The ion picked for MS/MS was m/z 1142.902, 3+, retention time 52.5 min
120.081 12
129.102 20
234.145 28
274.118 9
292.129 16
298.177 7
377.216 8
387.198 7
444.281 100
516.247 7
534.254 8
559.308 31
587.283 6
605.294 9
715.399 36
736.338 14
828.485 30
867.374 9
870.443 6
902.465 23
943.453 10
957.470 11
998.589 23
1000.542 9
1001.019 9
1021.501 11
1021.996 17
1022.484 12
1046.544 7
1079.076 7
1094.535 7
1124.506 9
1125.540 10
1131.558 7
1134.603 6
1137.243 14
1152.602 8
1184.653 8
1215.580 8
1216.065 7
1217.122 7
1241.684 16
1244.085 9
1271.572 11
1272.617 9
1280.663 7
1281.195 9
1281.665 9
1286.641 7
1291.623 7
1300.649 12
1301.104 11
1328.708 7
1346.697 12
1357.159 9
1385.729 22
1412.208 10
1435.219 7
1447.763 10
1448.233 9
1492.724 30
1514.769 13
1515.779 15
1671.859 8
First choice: FGSLEAMMKEFKAASQGVEGSGWGILGVDPISK (good)
Mods: none; Formula: C153H240N38O47S2; Intensity explained: 62%; Observed mass: 3425.684 Da; Residues the ladder does not order: F1-S3, L4-E5, K9-E10, K12-V18, G24-I25, G27-V28, P30-I31, S32-K33
Labelled peaks:
immonium F 120.081
y1-18 129.102
y2 234.145
b3-18 274.118
b3 292.129
int(PIS) 298.177
b4-18 387.198
y4 444.281
b5-18 516.247
b5 534.254
y5 559.308
b6-18 587.283
b6 605.294
y7 715.399
b7 736.338
y8 828.485
b8 867.374
y10 998.589
b19(2+) 1021.501
b19(2+) isotope 1021.996
b10 1124.506
prec-17(3+) 1137.243
y11 1184.653
y12 1241.684
b11 1271.572
y25(2+) 1280.663
b25-17(2+) 1291.623
y13 1328.708
y14 1385.729
y15 1514.769
y15 isotope 1515.779

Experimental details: Sample organism: Akkermansia muciniphila ATCC BAA-835. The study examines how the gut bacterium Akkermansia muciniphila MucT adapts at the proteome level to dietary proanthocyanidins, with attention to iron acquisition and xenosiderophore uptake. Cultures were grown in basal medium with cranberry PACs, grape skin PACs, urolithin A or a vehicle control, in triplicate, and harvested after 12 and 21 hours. Experimental condition: strain: MucT (ATCC BAA-835); material: cells; medium: basal medium; treatment: vehicle control; time: 21 h. Peptides were generated by digestion with trypsin. Fragment spectra were generated by HCD and measured on Orbitrap Exploris 480.